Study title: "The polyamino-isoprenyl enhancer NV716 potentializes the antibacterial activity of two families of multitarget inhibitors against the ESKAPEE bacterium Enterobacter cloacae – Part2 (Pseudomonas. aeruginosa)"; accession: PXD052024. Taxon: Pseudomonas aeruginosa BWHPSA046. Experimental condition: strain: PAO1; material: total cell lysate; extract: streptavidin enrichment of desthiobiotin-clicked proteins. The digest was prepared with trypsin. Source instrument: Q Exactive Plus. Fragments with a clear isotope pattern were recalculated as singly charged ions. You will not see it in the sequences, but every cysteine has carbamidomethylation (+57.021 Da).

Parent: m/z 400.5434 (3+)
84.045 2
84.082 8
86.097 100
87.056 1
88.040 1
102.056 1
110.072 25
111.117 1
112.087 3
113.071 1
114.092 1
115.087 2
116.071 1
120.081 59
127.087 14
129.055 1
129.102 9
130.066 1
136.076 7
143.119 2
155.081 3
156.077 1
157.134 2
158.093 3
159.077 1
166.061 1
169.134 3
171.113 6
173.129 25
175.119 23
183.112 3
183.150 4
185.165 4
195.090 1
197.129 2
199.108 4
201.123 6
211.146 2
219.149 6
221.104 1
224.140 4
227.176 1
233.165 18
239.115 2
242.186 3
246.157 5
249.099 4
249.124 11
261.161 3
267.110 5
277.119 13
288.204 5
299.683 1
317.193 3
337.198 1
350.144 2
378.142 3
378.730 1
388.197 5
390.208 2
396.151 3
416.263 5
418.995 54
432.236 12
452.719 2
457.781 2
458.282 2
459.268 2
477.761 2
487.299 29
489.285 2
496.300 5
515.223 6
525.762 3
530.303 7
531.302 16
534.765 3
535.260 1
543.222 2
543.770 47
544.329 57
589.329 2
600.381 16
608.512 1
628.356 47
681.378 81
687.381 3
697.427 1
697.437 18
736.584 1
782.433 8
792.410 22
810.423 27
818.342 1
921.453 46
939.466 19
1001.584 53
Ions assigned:
- 86.097: imm. L/I
- 681.378: y6
- 120.081: imm. F
- 544.329: y5
- 543.770: y9(2+)
- 921.453: y8-H2O
- 487.299: y4
- 810.423: y7
- 110.072: imm. H
- 175.119: y1
- 792.410: y7-H2O
- 939.466: y8
- 233.165: a2
- 277.119: FE internal
- 249.124: FE-CO internal
- 267.110: EH internal
- 416.263: y3
- 288.204: y2
- 249.099: EH-H2O internal
- 534.765: y9-H2O(2+)
- 112.087: imm. R-NH3
- 261.161: b2
- 158.093: y1-NH3
- 396.151: EEH internal
- 378.142: EEH-H2O internal
- 84.045: imm. E-H2O
- 390.208: b3
- 543.222: FEEH internal
- 239.115: EH-CO internal
- 535.260: y9-NH3(2+)
- 102.056: imm. E
- 195.090: HG internal
Best candidate: LFEEHGAQLR (firm)
Chemical formula: C53H82N16O16; Cleavages seen: 9 of 9; Neutral mass: 1198.608 Da; Order taken from the database: none